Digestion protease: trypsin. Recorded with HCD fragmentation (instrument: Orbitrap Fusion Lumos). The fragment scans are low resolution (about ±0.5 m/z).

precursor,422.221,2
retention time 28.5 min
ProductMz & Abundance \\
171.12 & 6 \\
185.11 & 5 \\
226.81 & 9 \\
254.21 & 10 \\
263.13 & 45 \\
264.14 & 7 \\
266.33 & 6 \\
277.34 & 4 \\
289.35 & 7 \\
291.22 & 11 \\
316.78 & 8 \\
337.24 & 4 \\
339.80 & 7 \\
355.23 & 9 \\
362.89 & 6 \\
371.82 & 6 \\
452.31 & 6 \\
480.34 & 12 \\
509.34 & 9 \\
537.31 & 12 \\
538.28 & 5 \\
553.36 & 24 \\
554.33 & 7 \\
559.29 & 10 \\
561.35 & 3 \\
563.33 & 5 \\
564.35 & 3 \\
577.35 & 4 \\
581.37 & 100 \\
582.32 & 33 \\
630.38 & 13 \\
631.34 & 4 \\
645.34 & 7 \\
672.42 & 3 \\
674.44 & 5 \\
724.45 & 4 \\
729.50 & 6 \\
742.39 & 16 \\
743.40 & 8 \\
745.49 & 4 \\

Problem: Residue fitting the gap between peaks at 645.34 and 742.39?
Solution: The difference is 97.05, which corresponds to proline (P), residue mass 97.05.

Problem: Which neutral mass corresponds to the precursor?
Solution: 842.427 Da, where the mass equals 2 times (m/z − 1.00728).

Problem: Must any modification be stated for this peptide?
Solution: Nope.

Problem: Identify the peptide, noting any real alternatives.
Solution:
  TPRPEPF (confidence 0.99)

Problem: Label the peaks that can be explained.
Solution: 263.13 -> y2; 645.34 -> y5; 742.39 -> y6; 371.82 -> y6^2; 355.23 -> b3; 452.31 -> b4; 226.81 -> b4^2; 581.37 -> b5; 291.22 -> b5^2; 724.45 -> y6-H2O; 337.24 -> b3-H2O; 563.33 -> b5-H2O; 171.12 -> a2; 553.36 -> a5; 582.32 -> b5 iso1; 743.40 -> y6 iso1